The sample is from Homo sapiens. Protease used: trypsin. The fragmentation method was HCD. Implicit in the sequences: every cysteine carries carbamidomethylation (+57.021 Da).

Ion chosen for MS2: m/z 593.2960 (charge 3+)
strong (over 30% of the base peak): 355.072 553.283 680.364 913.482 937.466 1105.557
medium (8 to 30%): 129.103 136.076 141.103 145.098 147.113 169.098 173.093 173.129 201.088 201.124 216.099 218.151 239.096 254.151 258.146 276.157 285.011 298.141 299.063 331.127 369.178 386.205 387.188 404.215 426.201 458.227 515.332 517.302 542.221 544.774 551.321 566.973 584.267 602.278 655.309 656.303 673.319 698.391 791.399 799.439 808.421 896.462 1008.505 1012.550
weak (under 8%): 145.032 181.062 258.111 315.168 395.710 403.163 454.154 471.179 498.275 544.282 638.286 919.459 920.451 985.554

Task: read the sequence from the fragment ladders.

At charge 3+, a precursor m/z of 593.2960 gives a neutral mass of 1776.866 Da.

Series: y; read from: C-terminus; start: water plus a proton (19.018):
y1 147.113: +128.095 = K
y2 276.157: +129.044 = E
y3 404.215: +128.058 = Q
y4 517.302: +113.087 = L/I
y5 680.364: +163.062 = Y
y6 808.421: +128.057 = Q
y7 937.466: +129.045 = E
y8 1008.505: +71.039 = A
y9 1105.557: +97.052 = P
MH+ exceeds the last y ion by 672.32, corresponding to a gap of unknown composition

With a proton (1.007) as the starting point, the b ladder from the N-terminus reads:
b2 216.099: +215.092 = possibly N + T, or Q + S
b3 331.127: +115.028 = D
b? 602.278: +271.151 = a gap of unknown composition
b? 673.319: +71.041 = A

Result: [gap 215.092]D[gap 271.151]APAEQYLQEK, incomplete where a mass is shown. L is written for L/I.

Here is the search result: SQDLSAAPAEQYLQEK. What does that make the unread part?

The gap of 215.092 is SQ, calculated 215.091.
The gap of 271.151 is LSA, calculated 271.153.
Peptide mass: 1776.853 Da (calculated).

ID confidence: 0.99
Annotation:
y1 147.113
y2 276.157
y3 404.215
y4 517.302
y5 680.364
y6 808.421
y7 937.466
y8 1008.505
y9 1105.557
y9^2 553.283
b2 216.099
b3 331.127
b6 602.278
b7 673.319
y1-H2O 129.103
y2-H2O 258.146
y3-H2O 386.205
y3-NH3 387.188
y6-NH3 791.399
y6-H2O^2 395.710
y7-H2O 919.459
y9-H2O^2 544.282
y9-NH3^2 544.774
b4-H2O 426.201
b6-H2O 584.267
b7-H2O 655.309
int. AP-CO 141.103
int. AP 169.098
int. AE-CO 173.093
int. LS-CO 173.129
int. AE 201.088
int. LS 201.124
int. EQ 258.111
int. PAE 298.141
int. APAE 369.178
Y immonium 136.076